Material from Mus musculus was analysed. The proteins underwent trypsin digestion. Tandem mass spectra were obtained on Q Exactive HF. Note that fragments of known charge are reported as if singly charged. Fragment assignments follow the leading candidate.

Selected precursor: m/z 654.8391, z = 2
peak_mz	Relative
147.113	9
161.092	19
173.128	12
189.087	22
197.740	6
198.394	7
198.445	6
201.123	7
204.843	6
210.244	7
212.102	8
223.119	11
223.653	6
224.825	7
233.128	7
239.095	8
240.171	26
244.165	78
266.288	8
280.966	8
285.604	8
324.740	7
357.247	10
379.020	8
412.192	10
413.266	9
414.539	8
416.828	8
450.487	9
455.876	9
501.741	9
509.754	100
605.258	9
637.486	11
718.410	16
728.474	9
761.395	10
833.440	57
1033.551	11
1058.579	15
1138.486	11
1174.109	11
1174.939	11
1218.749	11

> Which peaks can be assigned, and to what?
y1 +K (147.113), y2 +P (244.165), y3 +L (357.247), y6 +DVF (718.410), y7 +D (833.440), y9 +SL (1033.551), b2 +TS (189.087), a2 (161.092)

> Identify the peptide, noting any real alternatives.
TSSSLDDVFLPK - 0.99

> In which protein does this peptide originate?
Protein FAM193A (Fam193a, Q8CGI1), residues 1169 to 1180.

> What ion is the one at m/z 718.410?
The peak at m/z 718.410 is assigned to y6, which represents the last 6 residues (DVFLPK), charge 1+.

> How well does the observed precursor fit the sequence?
Referenced to the computed m/z of 654.8377, the error is +2.1 ppm.